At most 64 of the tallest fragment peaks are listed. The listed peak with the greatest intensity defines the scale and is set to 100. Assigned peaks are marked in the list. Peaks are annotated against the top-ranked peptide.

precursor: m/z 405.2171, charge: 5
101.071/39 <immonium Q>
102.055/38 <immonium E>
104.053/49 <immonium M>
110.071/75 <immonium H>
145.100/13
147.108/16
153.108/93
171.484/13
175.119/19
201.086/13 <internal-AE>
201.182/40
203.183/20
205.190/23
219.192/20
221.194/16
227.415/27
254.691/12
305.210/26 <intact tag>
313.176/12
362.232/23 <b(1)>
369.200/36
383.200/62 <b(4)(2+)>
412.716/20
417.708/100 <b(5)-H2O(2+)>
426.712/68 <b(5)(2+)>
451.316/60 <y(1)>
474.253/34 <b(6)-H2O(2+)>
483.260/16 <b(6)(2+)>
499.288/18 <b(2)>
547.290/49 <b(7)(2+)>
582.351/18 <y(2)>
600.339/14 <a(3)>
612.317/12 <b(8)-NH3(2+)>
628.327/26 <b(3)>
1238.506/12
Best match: [+304.2054]-GHEHSIQFAEMK[+304.2054]
Posterior probability: 99%
Modifications: an iTRAQ 8-plex tag on the N-terminus and an iTRAQ 8-plex tag on K12; Elemental formula: C75[13C]14H140N24[15N]2O25S; Theoretical neutral mass: 2021.0614 Da; Explained intensity: 65%; Source protein: Tenascin (TNC, A0A452FGG8); Species: Capra hircus; Measured neutral mass: 2021.049 Da; Order not fixed by the main ion series: F8-E10

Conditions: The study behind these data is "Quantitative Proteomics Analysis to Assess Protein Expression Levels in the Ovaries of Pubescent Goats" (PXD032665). Sample source (organism): Capra hircus. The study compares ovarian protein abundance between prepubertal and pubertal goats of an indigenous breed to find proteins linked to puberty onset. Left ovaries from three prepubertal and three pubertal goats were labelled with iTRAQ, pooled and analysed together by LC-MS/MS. Experimental condition: strain: Anhui white goat; material: ovary; itraq mix: prepubertal and pubertal ovaries. Enzyme used for proteolysis: trypsin. MS/MS acquired on Q Exactive HF.